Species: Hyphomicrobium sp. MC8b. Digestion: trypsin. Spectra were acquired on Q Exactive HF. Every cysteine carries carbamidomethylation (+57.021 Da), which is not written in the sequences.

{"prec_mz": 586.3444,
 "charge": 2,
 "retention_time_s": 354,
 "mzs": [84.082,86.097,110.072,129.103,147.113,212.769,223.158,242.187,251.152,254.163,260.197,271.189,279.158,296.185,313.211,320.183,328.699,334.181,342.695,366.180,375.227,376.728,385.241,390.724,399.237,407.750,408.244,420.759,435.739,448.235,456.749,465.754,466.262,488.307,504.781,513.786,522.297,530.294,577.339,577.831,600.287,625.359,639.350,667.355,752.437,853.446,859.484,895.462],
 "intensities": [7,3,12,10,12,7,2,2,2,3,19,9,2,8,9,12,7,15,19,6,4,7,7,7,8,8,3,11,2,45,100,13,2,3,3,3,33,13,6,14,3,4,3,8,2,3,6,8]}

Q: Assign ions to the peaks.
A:
- 147.113: y1
- 260.197: y2
- 375.227: y3
- 488.307: y4
- 625.359: y5
- 859.484: y7
- 313.211: b2
- 342.695: b5++
- 399.237: b6++
- 456.749: b7++
- 129.103: y1-H2O
- 242.187: y2-H2O
- 296.185: b2-NH3
- 530.294: b4-NH3
- 667.355: b5-NH3
- 334.181: b5-NH3++
- 390.724: b6-NH3++
- 895.462: b7-NH3
- 448.235: b7-NH3++
- 504.781: b8-NH3++
- 577.339: precursor-H2O++
- 577.831: precursor-NH3++
- 223.158: internal HI-CO
- 251.152: internal HI
- 254.163: internal RP
- 366.180: internal HID
- 600.287: internal PHHID
- 84.082: immonium K-NH3
- 86.097: immonium L/I
- 110.072: immonium H

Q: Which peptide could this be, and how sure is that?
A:
1) RRPHHIDLK 0.99

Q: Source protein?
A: Large ribosomal subunit protein bL32 (rpmF, A0A1I7NQ14, Hyphomicrobium facile), residues 37 to 45 (shared; other genes: 1).